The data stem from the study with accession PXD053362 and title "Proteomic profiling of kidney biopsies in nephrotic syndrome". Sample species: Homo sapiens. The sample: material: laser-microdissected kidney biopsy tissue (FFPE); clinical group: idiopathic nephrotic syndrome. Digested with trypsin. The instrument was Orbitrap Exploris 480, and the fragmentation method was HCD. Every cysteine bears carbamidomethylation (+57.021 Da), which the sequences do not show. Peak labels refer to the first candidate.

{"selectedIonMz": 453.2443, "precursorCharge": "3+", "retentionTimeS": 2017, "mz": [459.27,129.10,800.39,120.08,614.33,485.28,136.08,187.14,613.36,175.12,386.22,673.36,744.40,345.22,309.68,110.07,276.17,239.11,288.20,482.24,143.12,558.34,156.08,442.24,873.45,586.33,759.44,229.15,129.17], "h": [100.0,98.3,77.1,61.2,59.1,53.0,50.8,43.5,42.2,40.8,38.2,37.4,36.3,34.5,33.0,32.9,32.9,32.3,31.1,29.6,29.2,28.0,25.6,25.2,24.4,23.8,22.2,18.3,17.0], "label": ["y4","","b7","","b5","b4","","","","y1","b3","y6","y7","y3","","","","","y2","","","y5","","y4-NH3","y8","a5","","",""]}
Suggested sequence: RQTVEADVNGLR
P(correct): 0.99
PTMs: none; Mass error: +0.1 ppm; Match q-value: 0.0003; From protein: Keratin, type I cytoskeletal 16 (KRT16, P08779); Protein positions: 213-224; Taxon: Homo sapiens; Observed mass: 1356.711 Da; Specificity: one end was not made by the enzyme